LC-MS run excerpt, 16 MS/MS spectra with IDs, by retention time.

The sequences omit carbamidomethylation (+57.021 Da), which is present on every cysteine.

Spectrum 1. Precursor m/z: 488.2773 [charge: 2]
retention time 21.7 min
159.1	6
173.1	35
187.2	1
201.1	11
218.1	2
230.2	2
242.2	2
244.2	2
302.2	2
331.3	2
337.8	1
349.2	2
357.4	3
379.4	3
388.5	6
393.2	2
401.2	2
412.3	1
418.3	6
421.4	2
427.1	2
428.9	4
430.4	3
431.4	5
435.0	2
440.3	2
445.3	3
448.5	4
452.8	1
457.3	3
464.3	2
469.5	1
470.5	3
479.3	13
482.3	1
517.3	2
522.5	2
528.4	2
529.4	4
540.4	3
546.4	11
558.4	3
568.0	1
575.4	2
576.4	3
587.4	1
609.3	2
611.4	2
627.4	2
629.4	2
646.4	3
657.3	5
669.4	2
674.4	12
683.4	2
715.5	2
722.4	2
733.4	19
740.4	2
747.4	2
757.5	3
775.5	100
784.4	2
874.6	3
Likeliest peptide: TVTQQSLAK
Reliability: firm
Intensity explained: 65%
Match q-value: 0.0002
Measured neutral mass: 974.540 Da
Residues the ladder does not order: S6-L7, A8-K9
Peak identities: 775.5 (y7); 173.1 (a2); 479.3 (p-H2O(2+)); 674.4 (y6); 201.1 (b2); 546.4 (y5); 388.5 (y7(2+)); 418.3 (y4); 657.3 (y6-NH3); 529.4 (y5-NH3); 540.4 (b5-H2O); 757.5 (y7-H2O); 558.4 (b5); 430.4 (b4); 874.6 (y8); 218.1 (y2); 528.4 (y5-H2O)

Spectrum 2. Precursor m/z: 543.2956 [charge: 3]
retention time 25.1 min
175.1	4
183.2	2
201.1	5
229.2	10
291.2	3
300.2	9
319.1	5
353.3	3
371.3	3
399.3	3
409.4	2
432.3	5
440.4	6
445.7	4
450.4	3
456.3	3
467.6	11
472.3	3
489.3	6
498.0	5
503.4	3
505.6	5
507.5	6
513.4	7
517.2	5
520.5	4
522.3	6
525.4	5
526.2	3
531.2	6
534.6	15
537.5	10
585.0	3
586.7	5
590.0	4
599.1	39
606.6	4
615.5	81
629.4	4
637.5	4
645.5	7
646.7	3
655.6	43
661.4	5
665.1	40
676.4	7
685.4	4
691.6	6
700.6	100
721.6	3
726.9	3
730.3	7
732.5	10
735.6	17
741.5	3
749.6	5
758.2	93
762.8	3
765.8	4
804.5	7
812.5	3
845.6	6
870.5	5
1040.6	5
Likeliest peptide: LDAVGERELGVGKER
Reliability: firm
Intensity explained: 62%
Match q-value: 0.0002
Measured neutral mass: 1626.865 Da
Residues the ladder does not order: E6-E8, K13-E14
Peak identities: 700.6 (y13(2+)); 758.2 (y14(2+)); 615.5 (y11(2+)); 665.1 (y12(2+)); 599.1 (b12(2+)); 467.6 (y13(3+)); 229.2 (b2); 537.5 (p-H2O(3+)); 300.2 (b3); 645.5 (y6); 489.3 (y4); 870.5 (b8); 432.3 (y3); 1040.6 (b10); 175.1 (y1); 399.3 (b4); 646.7 (y6 13C); 456.3 (b5)

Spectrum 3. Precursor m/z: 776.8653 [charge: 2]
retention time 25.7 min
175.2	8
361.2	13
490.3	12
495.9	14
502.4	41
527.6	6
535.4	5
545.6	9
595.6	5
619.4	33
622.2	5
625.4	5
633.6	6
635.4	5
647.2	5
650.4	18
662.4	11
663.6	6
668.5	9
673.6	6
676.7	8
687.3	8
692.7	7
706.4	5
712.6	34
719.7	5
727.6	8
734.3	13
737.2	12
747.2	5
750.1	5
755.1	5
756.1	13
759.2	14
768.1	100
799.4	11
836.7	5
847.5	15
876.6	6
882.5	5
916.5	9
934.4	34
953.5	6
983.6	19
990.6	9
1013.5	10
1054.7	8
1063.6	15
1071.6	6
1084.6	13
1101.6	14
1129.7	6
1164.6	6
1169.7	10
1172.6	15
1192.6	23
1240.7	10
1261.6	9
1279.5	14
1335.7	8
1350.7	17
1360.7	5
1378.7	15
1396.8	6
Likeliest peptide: EAYADRLDEESVR
Reliability: firm
Intensity explained: 58%
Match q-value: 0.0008
Measured neutral mass: 1551.716 Da
Residues the ladder does not order: A2-Y3, A4-D5
Peak identities: 768.1 (p-H2O(2+)); 502.4 (y8(2+)); 712.6 (y12(2+)); 934.4 (b8); 619.4 (y5); 1192.6 (b10); 1350.7 (a12); 1172.6 (y10-NH3); 1378.7 (b12); 847.5 (y7); 1063.6 (b9); 1279.5 (b11); 1101.6 (y9-NH3); 734.3 (y6); 361.2 (y3); 490.3 (y4); 1261.6 (b11-H2O); 916.5 (b8-H2O); 175.2 (y1); 1335.7 (y11-NH3); 1164.6 (a10); 595.6 (y10(2+)); 1360.7 (b12-H2O); 706.4 (b6)

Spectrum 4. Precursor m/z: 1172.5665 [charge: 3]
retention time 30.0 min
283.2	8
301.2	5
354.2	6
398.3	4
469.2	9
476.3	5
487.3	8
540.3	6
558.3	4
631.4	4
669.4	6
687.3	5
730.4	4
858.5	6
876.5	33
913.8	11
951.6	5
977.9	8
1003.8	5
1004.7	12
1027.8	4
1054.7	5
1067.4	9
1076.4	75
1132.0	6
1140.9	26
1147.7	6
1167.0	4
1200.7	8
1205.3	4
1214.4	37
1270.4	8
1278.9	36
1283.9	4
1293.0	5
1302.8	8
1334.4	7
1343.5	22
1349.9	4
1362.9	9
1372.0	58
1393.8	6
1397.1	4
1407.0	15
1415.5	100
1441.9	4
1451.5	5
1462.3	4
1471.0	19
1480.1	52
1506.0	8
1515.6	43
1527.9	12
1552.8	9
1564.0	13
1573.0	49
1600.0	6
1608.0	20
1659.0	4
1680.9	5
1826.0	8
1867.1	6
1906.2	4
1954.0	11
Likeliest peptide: AGATADAESGEEFEPVEAARPETPVKPMTATEVK
Reliability: firm
Intensity explained: 83%
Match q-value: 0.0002
Measured neutral mass: 3514.678 Da
Residues the ladder does not order: A1-A3, A18-R20, P21-T23, P24-V25, P27-A30, T31-K34
Peak identities: 1415.5 (y26(2+)); 1076.4 (y20(2+)); 1372.0 (y25(2+)); 1480.1 (y27(2+)); 1573.0 (y29(2+)); 1515.6 (y28(2+)); 1214.4 (y22(2+)); 1278.9 (y23(2+)); 876.5 (y8); 1140.9 (y21(2+)); 1343.5 (y24(2+)); 1608.0 (y30(2+)); 1471.0 (y27-H2O(2+)); 1564.0 (y29-H2O(2+)); 1527.9 (y14); 1004.7 (y9); 913.8 (y17(2+)); 469.2 (b6-H2O); 1067.4 (y20-H2O(2+)); 1362.9 (y25-H2O(2+)); 1200.7 (y11); 283.2 (b4-H2O); 487.3 (b6); 1826.0 (y17); 977.9 (y18(2+)); 1334.4 (y24-H2O(2+)); 858.5 (y8-H2O); 540.3 (b7-H2O); 669.4 (b8-H2O); 354.2 (b5-H2O); 687.3 (b8); 476.3 (y4); 301.2 (b4); 1205.3 (y22-H2O(2+)); 558.3 (b7); 1027.8 (y19(2+)); 631.4 (y6-NH3); 1283.9 (y12-H2O); 1659.0 (y31(2+))

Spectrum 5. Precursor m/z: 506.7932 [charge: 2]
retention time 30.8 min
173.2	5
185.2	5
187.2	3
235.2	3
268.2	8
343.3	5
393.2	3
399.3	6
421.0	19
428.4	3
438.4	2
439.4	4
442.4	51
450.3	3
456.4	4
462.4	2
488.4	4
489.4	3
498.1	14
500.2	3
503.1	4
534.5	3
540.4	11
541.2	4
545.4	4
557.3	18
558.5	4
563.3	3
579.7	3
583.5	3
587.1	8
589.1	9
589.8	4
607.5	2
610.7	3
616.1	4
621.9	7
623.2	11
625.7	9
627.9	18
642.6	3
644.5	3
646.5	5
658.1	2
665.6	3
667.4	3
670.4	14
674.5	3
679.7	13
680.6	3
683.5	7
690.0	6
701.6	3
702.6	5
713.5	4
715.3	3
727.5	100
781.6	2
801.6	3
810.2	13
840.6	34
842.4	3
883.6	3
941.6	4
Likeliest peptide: ATIGLDPGLR
Reliability: firm
Intensity explained: 55%
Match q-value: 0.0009
Measured neutral mass: 1011.572 Da
Residues the ladder does not order: P7-R10
Peak identities: 727.5 (y7); 442.4 (y4); 840.6 (y8); 421.0 (y8(2+)); 557.3 (y5); 498.1 (p-H2O(2+)); 670.4 (y6); 268.2 (b3-H2O); 173.2 (b2); 343.3 (b4); 456.4 (b5); 558.5 (y5 13C); 941.6 (y9); 428.4 (a5); 438.4 (b5-H2O)

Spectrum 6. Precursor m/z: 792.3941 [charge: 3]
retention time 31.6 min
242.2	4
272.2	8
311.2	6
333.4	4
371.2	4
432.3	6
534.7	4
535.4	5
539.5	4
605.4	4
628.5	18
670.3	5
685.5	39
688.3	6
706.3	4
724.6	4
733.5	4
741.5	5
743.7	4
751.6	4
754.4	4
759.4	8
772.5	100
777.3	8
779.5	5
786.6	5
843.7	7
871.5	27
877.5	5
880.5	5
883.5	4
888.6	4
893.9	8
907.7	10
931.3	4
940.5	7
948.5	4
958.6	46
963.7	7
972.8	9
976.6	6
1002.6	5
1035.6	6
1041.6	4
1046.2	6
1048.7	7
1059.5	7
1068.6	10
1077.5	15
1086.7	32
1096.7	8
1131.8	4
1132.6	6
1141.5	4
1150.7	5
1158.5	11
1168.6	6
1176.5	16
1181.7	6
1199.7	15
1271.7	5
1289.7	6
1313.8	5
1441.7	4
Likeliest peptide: AESTDTTAENGVIQSVSGPVVSAR
Reliability: firm
Intensity explained: 69%
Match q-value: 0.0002
Measured neutral mass: 2374.160 Da
Residues the ladder does not order: A1-T6, E9-G11, P19-V20, S22-R24
Peak identities: 772.5 (y8); 958.6 (y10); 685.5 (y7); 1086.7 (y11); 871.5 (y9); 628.5 (y6); 1176.5 (b12); 1199.7 (y12); 1077.5 (b11); 1158.5 (b12-H2O); 1068.6 (y11-H2O); 972.8 (b20(2+)); 759.4 (b8-H2O); 777.3 (b8); 940.5 (y10-H2O); 1059.5 (b11-H2O); 688.3 (b7-H2O); 1181.7 (y12-H2O); 1289.7 (b13); 432.3 (y4); 1035.6 (y21-H2O(2+)); 1271.7 (b13-H2O); 706.3 (b7); 754.4 (y8-H2O); 605.4 (b6); 371.2 (b4-H2O); 333.4 (y3)

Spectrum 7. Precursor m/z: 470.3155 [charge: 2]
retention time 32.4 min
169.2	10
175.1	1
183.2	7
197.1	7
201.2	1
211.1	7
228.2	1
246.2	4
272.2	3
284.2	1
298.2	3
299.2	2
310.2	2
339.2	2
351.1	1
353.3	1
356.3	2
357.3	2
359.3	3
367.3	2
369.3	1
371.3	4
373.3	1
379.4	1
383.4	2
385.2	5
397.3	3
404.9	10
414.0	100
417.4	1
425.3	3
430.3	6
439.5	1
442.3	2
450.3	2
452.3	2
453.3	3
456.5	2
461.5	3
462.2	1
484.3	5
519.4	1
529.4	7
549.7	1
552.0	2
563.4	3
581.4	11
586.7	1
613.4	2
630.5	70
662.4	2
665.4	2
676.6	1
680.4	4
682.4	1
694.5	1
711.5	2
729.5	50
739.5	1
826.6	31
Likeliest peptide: LPVTVAIVK
Reliability: firm
Intensity explained: 77%
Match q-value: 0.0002
Measured neutral mass: 938.616 Da
Residues the ladder does not order: V8-K9
Peak identities: 414.0 (y8(2+)); 630.5 (y6); 729.5 (y7); 826.6 (y8); 581.4 (b6); 404.9 (y8-H2O(2+)); 211.1 (b2); 529.4 (y5); 183.2 (a2); 430.3 (y4); 246.2 (y2); 461.5 (p-H2O(2+)); 563.4 (b6-H2O); 359.3 (y3); 310.2 (b3); 711.5 (y7-H2O)

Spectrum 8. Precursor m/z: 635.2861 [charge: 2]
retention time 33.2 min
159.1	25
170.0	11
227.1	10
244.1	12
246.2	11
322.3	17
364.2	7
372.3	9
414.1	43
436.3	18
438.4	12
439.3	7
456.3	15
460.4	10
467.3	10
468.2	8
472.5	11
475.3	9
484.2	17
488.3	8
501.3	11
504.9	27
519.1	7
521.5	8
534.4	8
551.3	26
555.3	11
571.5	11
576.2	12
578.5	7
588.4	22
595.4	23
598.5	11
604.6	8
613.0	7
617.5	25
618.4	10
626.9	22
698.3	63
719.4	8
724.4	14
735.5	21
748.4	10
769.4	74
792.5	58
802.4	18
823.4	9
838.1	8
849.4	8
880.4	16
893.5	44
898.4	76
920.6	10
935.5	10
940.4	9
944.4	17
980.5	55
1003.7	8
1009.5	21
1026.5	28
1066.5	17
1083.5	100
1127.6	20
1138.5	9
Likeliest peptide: WGQEAFDNFR
Reliability: firm
Intensity explained: 41%
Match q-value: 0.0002
Measured neutral mass: 1268.558 Da
Residues the ladder does not order: F9-R10
Peak identities: 1083.5 (y9); 898.4 (y7); 769.4 (y6); 698.3 (y5); 1026.5 (y8); 551.3 (y4); 436.3 (y3); 484.2 (b4-NH3); 322.3 (y2); 1066.5 (y9-NH3); 880.4 (y7-H2O); 244.1 (b2); 501.3 (b4); 555.3 (b5-NH3); 372.3 (b3); 719.4 (b6); 534.4 (y4-NH3)

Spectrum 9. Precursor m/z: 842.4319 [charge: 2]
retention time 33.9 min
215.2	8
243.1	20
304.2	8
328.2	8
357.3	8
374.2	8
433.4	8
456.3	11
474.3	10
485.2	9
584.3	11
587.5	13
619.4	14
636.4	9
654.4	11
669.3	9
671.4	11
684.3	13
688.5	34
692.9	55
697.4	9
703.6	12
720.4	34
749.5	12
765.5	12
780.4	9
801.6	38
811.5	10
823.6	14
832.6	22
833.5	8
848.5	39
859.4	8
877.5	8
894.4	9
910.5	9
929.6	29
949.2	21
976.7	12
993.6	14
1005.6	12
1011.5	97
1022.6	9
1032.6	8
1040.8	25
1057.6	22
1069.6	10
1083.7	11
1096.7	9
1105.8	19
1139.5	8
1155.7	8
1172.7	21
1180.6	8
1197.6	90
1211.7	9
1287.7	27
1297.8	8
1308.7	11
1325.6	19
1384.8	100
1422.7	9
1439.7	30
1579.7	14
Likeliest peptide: DALPDDQQLTLEVAR
Reliability: firm
Intensity explained: 34%
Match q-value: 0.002
Measured neutral mass: 1682.849 Da
Residues the ladder does not order: D1-A2, E12-R15
Peak identities: 1384.8 (y12); 692.9 (y12(2+)); 801.6 (y7); 688.5 (y6); 929.6 (y8); 1287.7 (y11); 1057.6 (y9); 1172.7 (y10); 587.5 (y5); 749.5 (y13(2+)); 456.3 (y4-H2O or y8-H2O(2+)); 671.4 (y6-NH3); 474.3 (y4); 1069.6 (a10); 328.2 (y3-NH3); 1155.7 (y10-NH3)

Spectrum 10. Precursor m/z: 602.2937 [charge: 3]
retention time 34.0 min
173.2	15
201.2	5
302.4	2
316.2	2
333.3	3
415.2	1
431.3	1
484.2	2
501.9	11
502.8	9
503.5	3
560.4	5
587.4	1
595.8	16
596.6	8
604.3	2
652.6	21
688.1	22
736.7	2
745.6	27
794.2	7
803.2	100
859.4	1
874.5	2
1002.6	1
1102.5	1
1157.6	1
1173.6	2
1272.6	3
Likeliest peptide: SLDDALADLATDRDASR
Reliability: firm
Intensity explained: 81%
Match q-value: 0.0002
Measured neutral mass: 1803.859 Da
Residues the ladder does not order: S1-L2, D8-D12, R13-D14, A15-R17
Peak identities: 803.2 (y15(2+)); 745.6 (y14(2+)); 688.1 (y13(2+)); 652.6 (y12(2+)); 595.8 (y11(2+)); 173.2 (a2); 794.2 (y15-H2O(2+)); 560.4 (y10(2+)); 201.2 (b2); 333.3 (y3); 604.3 (y5)

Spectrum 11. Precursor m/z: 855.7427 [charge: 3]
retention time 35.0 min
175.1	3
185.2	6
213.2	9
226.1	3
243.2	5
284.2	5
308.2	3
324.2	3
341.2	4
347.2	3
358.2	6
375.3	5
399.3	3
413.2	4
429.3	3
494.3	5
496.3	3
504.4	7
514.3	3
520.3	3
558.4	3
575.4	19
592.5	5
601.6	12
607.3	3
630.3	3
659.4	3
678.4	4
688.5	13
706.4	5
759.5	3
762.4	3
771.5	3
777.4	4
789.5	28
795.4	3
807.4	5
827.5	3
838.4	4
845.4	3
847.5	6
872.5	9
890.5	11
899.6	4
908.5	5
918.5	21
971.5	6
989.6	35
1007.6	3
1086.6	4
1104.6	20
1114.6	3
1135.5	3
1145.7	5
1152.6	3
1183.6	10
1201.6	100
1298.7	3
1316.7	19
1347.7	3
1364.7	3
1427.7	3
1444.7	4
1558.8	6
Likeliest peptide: VIFCADTTVNQDPDAETLAEVTR
Reliability: firm
Intensity explained: 75%
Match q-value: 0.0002
Measured neutral mass: 2564.206 Da
Residues the ladder does not order: V1-I2, F3-C4, A5-D6
Peak identities: 1201.6 (y11); 989.6 (y9); 789.5 (y7); 918.5 (y8); 1104.6 (y10); 1316.7 (y12); 575.4 (y5); 688.5 (y6); 601.6 (y11(2+)); 890.5 (b8-H2O); 1183.6 (y11-H2O); 213.2 (b2); 504.4 (y4); 971.5 (y9-H2O); 185.2 (a2); 908.5 (b8); 807.4 (b7); 706.4 (b6); 1145.7 (b21(2+)); 375.3 (y3); 1086.6 (y10-H2O); 1444.7 (y13); 678.4 (a6); 1427.7 (y13-NH3); 175.1 (y1); 1007.6 (b9); 1347.7 (b12-NH3); 558.4 (y5-NH3); 1298.7 (y12-H2O); 1364.7 (b12); 520.3 (b4)

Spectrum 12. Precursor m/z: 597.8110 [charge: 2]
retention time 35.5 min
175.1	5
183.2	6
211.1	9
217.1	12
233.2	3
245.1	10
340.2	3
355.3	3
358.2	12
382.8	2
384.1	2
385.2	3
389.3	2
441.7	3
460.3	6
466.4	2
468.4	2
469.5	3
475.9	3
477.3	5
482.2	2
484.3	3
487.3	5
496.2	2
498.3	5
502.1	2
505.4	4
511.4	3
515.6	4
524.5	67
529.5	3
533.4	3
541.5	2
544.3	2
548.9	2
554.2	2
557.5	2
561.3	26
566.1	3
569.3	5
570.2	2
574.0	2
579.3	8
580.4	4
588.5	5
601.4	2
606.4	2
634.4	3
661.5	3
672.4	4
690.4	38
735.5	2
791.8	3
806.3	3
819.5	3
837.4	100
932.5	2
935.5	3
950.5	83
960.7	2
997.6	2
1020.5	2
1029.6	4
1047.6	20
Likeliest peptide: FPLFETAVDR
Reliability: firm
Intensity explained: 77%
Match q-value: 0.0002
Measured neutral mass: 1193.607 Da
Residues the ladder does not order: V8-D9
Peak identities: 837.4 (y7); 950.5 (y8); 524.5 (y9(2+)); 690.4 (y6); 561.3 (y5); 1047.6 (y9); 358.2 (b3); 217.1 (a2); 245.1 (b2); 460.3 (y4); 487.3 (b4-H2O); 477.3 (a4); 175.1 (y1); 505.4 (b4); 1029.6 (y9-H2O); 672.4 (y6-H2O); 634.4 (b5); 340.2 (b3-H2O); 819.5 (y7-H2O); 389.3 (y3); 1020.5 (b9); 932.5 (y8-H2O); 735.5 (b6); 544.3 (y5-NH3)

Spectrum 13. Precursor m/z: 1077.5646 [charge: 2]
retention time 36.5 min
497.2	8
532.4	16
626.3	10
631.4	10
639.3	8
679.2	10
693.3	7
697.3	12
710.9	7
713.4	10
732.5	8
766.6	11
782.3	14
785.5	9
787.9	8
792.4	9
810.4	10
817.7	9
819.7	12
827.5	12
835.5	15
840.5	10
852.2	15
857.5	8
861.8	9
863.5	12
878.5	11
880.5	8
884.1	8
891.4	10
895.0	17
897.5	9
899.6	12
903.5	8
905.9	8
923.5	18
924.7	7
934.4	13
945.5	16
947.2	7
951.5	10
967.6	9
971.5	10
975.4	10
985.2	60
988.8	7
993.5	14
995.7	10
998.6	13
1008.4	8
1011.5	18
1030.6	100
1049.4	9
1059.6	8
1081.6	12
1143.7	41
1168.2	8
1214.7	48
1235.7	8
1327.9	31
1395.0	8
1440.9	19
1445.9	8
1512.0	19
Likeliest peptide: GGGPMNEALLALPNSTVTGQVK
Reliability: firm
Intensity explained: 46%
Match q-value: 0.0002
Measured neutral mass: 2153.115 Da
Residues the ladder does not order: G1-E7, P13-N14, T18-K22
Peak identities: 1030.6 (y10); 1214.7 (y12); 1143.7 (y11); 1327.9 (y13); 1512.0 (y15); 1440.9 (y14); 923.5 (b10-NH3); 1011.5 (b11); 532.4 (y5); 993.5 (b11-H2O); 819.7 (y8); 827.5 (b9); 697.3 (b8-NH3); 810.4 (b9-NH3); 626.3 (b7-NH3); 631.4 (y6); 497.2 (b6-NH3); 732.5 (y7); 924.7 (b10-NH3 13C)

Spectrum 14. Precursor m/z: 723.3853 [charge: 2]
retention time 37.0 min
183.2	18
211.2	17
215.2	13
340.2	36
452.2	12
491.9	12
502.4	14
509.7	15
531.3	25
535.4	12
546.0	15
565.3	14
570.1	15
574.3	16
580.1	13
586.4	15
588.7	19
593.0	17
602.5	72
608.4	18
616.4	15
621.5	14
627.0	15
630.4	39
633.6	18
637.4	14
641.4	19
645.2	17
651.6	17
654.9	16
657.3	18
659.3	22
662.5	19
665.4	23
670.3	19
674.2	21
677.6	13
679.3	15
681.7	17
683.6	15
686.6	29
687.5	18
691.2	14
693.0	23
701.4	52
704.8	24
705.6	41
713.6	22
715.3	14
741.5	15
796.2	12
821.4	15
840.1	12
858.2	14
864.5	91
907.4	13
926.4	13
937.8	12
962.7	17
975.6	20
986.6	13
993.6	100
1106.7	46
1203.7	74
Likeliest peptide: ELPIEYAVELNR
Reliability: good
Runners-up: ELPLEYAVELNR - speculative
Intensity explained: 39%
Measured neutral mass: 1444.756 Da
Residues the ladder does not order: E1-L2, E9-R12
Peak identities (first sequence): 993.6 (y8); 864.5 (y7); 1203.7 (y10); 602.5 (y10(2+)); 701.4 (y6); 1106.7 (y9); 630.4 (y5); 340.2 (b3); 531.3 (y4); 975.6 (y8-H2O); 215.2 (a2)

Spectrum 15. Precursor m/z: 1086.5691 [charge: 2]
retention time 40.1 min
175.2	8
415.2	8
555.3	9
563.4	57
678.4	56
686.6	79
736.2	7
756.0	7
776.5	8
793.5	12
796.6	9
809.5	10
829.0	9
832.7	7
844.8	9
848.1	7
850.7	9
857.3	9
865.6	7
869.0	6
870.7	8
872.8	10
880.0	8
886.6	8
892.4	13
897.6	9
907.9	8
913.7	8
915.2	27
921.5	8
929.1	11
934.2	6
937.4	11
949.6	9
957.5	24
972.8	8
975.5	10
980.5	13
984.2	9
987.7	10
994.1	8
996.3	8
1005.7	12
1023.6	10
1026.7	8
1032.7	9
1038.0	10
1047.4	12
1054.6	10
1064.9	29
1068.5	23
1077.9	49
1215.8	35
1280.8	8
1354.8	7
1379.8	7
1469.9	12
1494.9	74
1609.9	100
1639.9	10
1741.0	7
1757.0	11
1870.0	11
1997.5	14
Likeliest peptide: [+42.0106]-ATEATGIDRPLLVDDFLQR
Reliability: firm
Intensity explained: 65%
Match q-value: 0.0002
Measured neutral mass: 2171.124 Da
Residues the ladder does not order: A1-E3, G6-D8
Peak identities: 1609.9 (b15); 686.6 (y11(2+)); 1494.9 (b14); 563.4 (y4); 678.4 (y5); 1077.9 (p-H2O(2+)); 1215.8 (y10); 915.2 (y16(2+)); 957.5 (b9); 892.4 (y7); 1469.9 (y12-NH3); 1005.7 (y8); 793.5 (y6); 1757.0 (b16); 1870.0 (b17); 1639.9 (y14-NH3); 1054.6 (b10); 555.3 (b6-H2O); 829.0 (y14(2+)); 870.7 (y15-H2O(2+) or b16-NH3(2+)); 175.2 (y1); 776.5 (y6-NH3); 1280.8 (b12); 415.2 (b4); 1379.8 (b13); 1741.0 (y15-NH3); 1354.8 (y11-NH3)

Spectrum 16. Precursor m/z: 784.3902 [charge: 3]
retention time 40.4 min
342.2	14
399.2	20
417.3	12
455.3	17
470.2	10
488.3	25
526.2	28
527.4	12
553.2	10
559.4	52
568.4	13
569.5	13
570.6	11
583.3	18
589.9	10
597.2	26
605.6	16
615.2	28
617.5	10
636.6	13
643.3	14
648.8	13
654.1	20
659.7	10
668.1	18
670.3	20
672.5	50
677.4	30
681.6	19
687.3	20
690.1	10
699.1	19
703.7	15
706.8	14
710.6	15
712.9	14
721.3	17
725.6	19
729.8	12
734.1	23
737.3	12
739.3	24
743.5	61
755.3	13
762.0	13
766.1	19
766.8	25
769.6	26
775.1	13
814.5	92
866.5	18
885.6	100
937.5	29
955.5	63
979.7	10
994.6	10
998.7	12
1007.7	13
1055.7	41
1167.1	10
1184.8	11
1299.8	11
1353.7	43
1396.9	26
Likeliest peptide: EPMDAAPATAPDEGLAAALAAEIR
Reliability: firm
Intensity explained: 58%
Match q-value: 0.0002
Measured neutral mass: 2350.149 Da
Residues the ladder does not order: E1-A6, P7-A10, E22-R24
Peak identities: 885.6 (y9); 814.5 (y8); 955.5 (b10); 743.5 (y7); 559.4 (y5); 672.5 (y6); 1353.7 (b14); 1055.7 (y11); 677.4 (b14(2+)); 937.5 (b10-H2O); 615.2 (b6); 526.2 (b5-H2O); 769.6 (b16(2+)); 1396.9 (y14); 488.3 (y4); 734.1 (b15(2+)); 699.1 (y14(2+)); 866.5 (b9-H2O); 648.8 (b13(2+)); 417.3 (y3); 998.7 (y10); 527.4 (b5-H2O 13C); 1299.8 (y13); 1184.8 (y12)

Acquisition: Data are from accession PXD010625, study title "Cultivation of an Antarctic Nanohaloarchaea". The sample: run type: fraction series; organism: Candidatus Nanohaloarchaeum antarcticus with Halorubrum lacusprofundi (enrichment co-culture); material: cells (whole cell protein extract); extract: SDS-PAGE gel slice, in-gel trypsin digest; fraction: gel slice 95-175 kDa. Digestion: trypsin. The peptides were measured on Orbitrap Fusion Lumos. The fragment scans are low resolution (about ±0.5 m/z).